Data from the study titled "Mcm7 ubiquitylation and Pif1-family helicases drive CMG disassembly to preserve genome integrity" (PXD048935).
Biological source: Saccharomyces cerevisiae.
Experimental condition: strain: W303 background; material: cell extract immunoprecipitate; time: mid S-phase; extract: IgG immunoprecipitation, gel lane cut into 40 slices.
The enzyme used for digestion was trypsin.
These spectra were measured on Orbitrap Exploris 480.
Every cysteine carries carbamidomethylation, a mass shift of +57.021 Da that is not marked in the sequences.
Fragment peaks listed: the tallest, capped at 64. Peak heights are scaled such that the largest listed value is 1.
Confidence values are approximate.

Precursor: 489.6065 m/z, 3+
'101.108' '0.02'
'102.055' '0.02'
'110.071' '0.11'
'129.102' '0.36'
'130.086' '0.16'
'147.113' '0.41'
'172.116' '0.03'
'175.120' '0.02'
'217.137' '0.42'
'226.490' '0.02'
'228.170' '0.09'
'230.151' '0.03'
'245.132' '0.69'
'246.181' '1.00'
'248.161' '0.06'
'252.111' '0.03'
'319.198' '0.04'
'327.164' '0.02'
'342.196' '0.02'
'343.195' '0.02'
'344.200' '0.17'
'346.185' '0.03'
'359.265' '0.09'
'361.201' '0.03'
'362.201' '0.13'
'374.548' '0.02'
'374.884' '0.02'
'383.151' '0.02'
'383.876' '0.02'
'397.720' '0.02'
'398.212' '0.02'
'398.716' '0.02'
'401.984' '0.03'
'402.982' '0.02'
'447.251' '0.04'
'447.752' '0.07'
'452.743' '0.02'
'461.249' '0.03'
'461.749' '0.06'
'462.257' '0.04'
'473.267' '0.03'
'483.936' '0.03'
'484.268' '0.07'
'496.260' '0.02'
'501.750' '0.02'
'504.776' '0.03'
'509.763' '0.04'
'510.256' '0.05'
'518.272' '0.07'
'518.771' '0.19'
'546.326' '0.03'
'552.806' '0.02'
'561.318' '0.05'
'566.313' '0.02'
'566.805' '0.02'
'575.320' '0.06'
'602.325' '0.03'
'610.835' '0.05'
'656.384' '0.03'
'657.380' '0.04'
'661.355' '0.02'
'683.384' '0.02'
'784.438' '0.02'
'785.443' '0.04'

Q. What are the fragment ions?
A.
ion	m/z
y1	147.113
y2	248.161
y3	319.198
y5	546.326
y6	683.384
y6++	342.196
b6	784.438
b7++	461.249
b8++	518.272
y1-H2O	129.102
y1-NH3	130.086
y2-H2O	230.151
b8-NH3++	509.763
parent-NH3+++	483.936
immonium K	101.108
immonium E	102.055
immonium H	110.071

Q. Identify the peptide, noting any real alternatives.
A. RKLEEQHNIATK 0.99

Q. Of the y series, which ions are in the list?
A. y1, y2, y3, y5 and y6.

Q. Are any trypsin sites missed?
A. Total missed: 2 (after R1 and K2).

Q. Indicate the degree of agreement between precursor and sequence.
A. Taking 489.6073 as the calculated m/z, the error equals -1.7 ppm.